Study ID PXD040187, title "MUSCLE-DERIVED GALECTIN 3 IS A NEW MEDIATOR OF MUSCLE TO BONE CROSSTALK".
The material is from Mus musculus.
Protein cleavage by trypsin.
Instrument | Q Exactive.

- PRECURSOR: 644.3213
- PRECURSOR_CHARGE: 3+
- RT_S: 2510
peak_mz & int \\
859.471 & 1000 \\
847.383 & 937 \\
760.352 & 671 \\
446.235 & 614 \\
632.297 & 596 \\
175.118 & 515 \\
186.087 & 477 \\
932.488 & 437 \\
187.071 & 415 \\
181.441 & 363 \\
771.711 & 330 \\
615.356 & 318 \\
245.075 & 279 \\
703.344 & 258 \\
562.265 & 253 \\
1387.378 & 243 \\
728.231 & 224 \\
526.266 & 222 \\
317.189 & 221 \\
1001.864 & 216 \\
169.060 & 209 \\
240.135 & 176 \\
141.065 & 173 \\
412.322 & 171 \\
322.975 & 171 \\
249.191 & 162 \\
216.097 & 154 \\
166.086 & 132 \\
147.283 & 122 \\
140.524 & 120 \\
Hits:
#1 ANLEKAQSELSGAADEAAR: probable, 90%
PTMs: none
Calculated monoisotopic mass: 1929.9392 Da
Share of listed intensity explained: 53%
Cleavages seen: 8 of 18
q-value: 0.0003
Protein match: ATP synthase F(1) complex subunit delta, mitochondrial (Atp5f1d, Q9D3D9)
Protein positions: 132-150
Taxon: Mus musculus
Neutral mass: 1929.942 Da
Ions assigned: 847.383 [y9] | 760.352 [y8] | 446.235 [y4] | 632.297 [y6] | 175.118 [y1] | 186.087 [b2] | 187.071 [internal AD] | 245.075 [internal DE] | 703.344 [y7] | 317.189 [y3] | 169.060 [b2-NH3] | 216.097 [internal QS]